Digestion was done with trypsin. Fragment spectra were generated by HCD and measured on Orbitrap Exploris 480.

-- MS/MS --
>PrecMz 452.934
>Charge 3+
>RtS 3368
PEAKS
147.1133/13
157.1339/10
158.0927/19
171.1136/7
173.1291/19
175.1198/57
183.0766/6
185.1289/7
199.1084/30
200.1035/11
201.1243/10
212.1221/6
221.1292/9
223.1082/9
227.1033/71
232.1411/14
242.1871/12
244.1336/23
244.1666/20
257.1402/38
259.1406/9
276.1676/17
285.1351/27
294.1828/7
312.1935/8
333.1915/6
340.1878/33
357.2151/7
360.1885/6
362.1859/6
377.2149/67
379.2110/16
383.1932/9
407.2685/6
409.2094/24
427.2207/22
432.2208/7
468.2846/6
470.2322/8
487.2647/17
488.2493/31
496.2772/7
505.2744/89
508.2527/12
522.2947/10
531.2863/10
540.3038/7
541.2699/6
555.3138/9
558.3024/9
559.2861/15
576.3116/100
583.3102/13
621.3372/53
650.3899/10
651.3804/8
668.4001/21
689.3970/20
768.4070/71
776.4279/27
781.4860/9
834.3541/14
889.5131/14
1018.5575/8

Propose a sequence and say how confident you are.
{"LKPEISLAQTTR": "99%"}

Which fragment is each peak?
157.1339 (internal LA-CO), 158.0927 (y1-NH3), 173.1291 (internal IS-CO), 175.1198 (y1), 185.1289 (internal LA), 199.1084 (internal PE-CO), 200.1035 (internal AQ), 201.1243 (internal IS), 227.1033 (internal PE), 242.1871 (b2), 244.1336 (y4-H2O²⁺), 259.1406 (y2-NH3), 276.1676 (y2), 340.1878 (y9³⁺), 360.1885 (y3-NH3), 377.2149 (y3), 427.2207 (internal PEIS), 468.2846 (b4), 487.2647 (y4-H2O), 488.2493 (y4-NH3), 505.2744 (y4), 540.3038 (internal PEISL), 558.3024 (y10²⁺), 559.2861 (y5-NH3), 576.3116 (y5), 650.3899 (b6-H2O), 668.4001 (b6), 689.3970 (y6), 776.4279 (y7), 781.4860 (b7), 889.5131 (y8), 1018.5575 (y9)